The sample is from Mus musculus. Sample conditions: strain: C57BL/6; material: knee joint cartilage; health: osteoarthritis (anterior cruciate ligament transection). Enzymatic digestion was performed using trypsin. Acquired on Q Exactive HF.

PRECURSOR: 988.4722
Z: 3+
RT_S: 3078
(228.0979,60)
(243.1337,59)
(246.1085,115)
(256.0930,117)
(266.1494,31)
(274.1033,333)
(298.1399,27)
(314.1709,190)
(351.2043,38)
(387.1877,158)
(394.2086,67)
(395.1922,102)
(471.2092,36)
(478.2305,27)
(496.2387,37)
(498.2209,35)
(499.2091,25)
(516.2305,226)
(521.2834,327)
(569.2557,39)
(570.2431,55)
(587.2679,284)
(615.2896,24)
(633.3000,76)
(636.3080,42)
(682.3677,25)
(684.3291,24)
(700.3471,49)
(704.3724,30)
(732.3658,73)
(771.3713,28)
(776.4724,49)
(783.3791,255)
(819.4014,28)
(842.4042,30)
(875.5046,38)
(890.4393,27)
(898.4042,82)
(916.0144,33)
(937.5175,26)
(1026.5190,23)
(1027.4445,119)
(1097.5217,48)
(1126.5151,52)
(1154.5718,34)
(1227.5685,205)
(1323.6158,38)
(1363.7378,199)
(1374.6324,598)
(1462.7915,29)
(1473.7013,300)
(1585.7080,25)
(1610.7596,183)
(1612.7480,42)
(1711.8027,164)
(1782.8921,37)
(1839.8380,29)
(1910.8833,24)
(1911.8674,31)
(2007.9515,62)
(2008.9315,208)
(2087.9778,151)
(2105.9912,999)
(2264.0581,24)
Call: (+57.02)-SELEAIASPPAETHVFTVEDFDAFQR [70%]
Peaks accounted for: internal EL 243.1337, a2 246.1085, b2-18 256.0930, internal PPA 266.1494, b2 274.1033, internal PAE 298.1399, internal LEA 314.1709, b3 387.1877, internal PPAE 395.1922, internal PPAET 496.2387, b4-18 498.2209, b4 516.2305, y4 521.2834, b5-18 569.2557, b5 587.2679, internal PPAETH 633.3000, y5 636.3080, b6 700.3471, y6 783.3791, y7 898.4042, y8 1027.4445, y9 1126.5151, y10 1227.5685, y11 1374.6324, y12 1473.7013, y13 1610.7596, y14 1711.8027, y17 2008.9315, y18-18 2087.9778, y18 2105.9912, y20 2264.0581